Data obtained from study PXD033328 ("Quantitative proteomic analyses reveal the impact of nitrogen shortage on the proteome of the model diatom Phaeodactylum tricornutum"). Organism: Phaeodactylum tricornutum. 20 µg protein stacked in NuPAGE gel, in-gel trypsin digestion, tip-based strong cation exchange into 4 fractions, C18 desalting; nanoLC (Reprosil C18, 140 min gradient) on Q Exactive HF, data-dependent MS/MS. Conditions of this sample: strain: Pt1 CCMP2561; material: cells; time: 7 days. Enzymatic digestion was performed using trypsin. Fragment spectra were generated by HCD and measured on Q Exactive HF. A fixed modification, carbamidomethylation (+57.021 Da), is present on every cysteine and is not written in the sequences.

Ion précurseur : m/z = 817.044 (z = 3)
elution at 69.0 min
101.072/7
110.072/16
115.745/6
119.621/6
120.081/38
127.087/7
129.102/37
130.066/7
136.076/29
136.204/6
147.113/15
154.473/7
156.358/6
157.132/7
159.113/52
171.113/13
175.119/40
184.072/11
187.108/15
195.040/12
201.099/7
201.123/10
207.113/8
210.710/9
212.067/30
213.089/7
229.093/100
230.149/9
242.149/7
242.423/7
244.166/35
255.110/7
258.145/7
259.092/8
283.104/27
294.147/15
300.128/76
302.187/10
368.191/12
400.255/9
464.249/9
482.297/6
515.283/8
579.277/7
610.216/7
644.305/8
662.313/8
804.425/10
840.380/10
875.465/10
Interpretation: NNAIVGNIGHFDNEIDM[Oxidation]DGLM[Oxidation]K (90%)
Calculated monoisotopic mass: 2448.1050 Da; Explained intensity: 52%; Backbone bonds with an ion: 6 of 21; Protein: Adenosylhomocysteinase (PHATRDRAFT_18319, B7FT14); Residues: 339-360
Interpreted peaks: 110.072 [imm. H] | 120.081 [imm. F] | 129.102 [y1-18] | 147.113 [y1] | 171.113 [IG internal] | 201.099 [a2] | 212.067 [b2-17] | 229.093 [b2] | 230.149 [y2-64] | 283.104 [b3-17] | 294.147 [y2] | 300.128 [b3] | 400.255 [y4-64] | 464.249 [y4] | 515.283 [y5-64] | 579.277 [y5] | 662.313 [y6-64]